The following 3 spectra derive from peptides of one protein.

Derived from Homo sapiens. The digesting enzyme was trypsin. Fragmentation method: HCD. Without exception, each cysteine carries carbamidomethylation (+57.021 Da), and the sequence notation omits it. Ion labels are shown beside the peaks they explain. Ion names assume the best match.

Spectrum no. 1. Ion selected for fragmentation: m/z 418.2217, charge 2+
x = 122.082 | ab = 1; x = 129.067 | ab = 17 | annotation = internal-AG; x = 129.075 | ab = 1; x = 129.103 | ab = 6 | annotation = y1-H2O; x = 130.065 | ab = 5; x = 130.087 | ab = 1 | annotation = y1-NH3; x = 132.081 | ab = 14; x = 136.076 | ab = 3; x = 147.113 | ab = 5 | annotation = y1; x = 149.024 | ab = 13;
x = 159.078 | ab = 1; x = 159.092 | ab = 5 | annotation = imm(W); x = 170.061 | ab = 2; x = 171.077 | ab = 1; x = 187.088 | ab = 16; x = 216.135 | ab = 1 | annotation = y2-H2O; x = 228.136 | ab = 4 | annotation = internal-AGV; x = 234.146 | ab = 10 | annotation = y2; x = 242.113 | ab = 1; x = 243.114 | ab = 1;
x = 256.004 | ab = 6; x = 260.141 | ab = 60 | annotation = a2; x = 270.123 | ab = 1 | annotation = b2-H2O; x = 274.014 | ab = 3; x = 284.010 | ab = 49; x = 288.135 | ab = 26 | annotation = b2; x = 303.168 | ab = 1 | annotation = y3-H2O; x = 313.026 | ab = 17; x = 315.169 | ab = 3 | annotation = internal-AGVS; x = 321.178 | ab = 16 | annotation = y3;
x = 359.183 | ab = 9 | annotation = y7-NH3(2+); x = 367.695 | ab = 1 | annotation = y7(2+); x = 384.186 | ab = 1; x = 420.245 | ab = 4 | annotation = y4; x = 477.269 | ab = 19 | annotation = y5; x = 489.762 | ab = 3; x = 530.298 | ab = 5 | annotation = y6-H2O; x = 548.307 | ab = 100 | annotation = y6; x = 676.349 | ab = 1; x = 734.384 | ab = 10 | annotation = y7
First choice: TWAGVSSK
ID confidence: 0.99

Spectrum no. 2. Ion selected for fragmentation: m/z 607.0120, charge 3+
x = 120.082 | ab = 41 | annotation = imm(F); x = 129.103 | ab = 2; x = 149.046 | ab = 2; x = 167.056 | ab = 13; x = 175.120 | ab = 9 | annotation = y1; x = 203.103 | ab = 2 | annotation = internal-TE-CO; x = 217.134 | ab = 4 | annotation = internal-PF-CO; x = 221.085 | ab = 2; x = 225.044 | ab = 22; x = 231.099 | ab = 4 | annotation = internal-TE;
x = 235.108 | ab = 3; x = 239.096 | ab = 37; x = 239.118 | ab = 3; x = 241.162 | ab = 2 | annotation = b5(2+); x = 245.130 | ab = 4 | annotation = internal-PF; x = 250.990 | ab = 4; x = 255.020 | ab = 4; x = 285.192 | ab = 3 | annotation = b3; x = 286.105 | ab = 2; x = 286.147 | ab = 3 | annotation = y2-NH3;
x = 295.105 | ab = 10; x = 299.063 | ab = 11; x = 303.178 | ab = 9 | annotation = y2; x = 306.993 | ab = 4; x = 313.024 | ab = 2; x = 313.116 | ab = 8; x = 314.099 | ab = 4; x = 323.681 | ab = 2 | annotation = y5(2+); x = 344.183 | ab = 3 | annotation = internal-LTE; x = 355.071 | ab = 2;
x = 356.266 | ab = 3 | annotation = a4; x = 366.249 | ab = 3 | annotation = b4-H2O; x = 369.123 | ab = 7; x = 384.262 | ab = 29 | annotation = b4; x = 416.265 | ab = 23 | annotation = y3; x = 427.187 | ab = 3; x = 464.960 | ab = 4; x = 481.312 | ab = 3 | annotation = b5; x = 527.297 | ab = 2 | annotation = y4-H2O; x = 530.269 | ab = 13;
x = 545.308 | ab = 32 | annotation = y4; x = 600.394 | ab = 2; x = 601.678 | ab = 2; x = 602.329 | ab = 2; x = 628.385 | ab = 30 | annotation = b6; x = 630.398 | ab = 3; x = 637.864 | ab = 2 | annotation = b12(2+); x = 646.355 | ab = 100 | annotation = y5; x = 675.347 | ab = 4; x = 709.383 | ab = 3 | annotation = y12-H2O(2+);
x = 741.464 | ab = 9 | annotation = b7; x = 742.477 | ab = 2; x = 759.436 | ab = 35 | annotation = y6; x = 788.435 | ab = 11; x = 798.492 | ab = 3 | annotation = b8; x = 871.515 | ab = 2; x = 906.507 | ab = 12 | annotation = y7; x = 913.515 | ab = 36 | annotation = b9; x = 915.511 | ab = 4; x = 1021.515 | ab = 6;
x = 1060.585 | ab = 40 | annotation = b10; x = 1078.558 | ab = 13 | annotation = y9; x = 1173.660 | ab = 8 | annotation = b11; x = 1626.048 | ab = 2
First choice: KGVVPFLGDFLTELQR
ID confidence: 0.99

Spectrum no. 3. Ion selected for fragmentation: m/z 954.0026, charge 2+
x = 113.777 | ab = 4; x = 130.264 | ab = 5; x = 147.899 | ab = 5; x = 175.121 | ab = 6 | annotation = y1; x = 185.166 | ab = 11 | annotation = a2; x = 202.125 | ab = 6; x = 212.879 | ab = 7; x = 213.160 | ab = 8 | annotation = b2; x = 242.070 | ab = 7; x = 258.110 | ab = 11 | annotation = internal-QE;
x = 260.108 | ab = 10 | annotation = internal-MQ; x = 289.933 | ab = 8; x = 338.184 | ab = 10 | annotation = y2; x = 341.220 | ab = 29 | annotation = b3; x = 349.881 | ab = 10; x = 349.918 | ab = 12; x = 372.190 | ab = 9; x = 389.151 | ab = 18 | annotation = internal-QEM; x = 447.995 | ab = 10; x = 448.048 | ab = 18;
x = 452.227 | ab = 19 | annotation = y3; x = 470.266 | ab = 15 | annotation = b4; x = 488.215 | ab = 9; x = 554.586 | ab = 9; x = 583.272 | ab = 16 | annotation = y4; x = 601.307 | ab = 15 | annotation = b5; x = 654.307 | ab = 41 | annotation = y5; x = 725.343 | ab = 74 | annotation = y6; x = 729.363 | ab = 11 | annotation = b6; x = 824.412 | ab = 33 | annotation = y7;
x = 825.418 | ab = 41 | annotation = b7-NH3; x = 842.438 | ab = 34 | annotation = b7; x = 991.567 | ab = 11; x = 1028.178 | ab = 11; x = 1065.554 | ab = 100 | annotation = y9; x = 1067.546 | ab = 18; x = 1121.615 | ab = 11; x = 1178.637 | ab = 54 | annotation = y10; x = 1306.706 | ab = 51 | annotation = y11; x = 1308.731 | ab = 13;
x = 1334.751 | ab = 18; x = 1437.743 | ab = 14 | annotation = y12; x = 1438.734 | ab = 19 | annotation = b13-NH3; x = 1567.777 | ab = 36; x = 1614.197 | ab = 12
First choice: VLQEMQLLQVAAMNYR
ID confidence: 0.99

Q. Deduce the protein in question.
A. Ral-GDS-related protein (RGL4, Q8IZJ4).

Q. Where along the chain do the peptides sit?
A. TWAGVSSK (333-340), KGVVPFLGDFLTELQR (387-402), VLQEMQLLQVAAMNYR (424-439).

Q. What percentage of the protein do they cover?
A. 40/473 residues (8%).